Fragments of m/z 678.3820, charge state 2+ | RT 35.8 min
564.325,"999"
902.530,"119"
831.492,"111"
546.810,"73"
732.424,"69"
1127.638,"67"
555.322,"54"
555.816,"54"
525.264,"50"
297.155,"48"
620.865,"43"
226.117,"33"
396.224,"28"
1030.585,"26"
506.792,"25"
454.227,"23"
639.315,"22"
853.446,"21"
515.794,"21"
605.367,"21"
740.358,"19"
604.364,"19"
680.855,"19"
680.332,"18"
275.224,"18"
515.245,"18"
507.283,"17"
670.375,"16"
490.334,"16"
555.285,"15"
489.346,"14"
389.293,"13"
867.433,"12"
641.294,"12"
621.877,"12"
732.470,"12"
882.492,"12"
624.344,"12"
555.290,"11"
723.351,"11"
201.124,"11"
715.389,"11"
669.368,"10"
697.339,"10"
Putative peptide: DLPQAVQDTIKK
Match confidence: 99%
Other contenders: none found
PTMs: none; Chemical formula: C59H102N16O20; Calculated mass: 1354.7456 Da; Precursor mass error: +2.8 ppm; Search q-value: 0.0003; Neutral mass: 1354.749 Da; Residues whose order the peaks leave open: T9-K12
Identified fragments:
  564.325 y10++
  902.530 y8+
  831.492 y7+
  732.424 y6+
  1127.638 y10+
  555.322 y10-H2O++
  555.816 y10-NH3++
  525.264 b5+
  297.155 internal PQA
  620.865 y11++
  226.117 internal PQ
  396.224 internal PQAV
  1030.585 y9+
  506.792 y9-H2O++
  454.227 b4+
  515.794 y9++
  604.364 y5+
  507.283 y9-NH3++
  489.346 y4+
  201.124 a2+
  715.389 y6-NH3+
  669.368 precursor-H2O++

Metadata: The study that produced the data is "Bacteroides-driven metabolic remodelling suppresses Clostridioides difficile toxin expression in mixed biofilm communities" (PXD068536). Sample species: Phocaeicola dorei CL02T00C15. Conditions of this sample: strain: CL02T00C15; medium: SAB+ broth. Proteins were cut into peptides with trypsin. The peptides were measured on timsTOF Pro.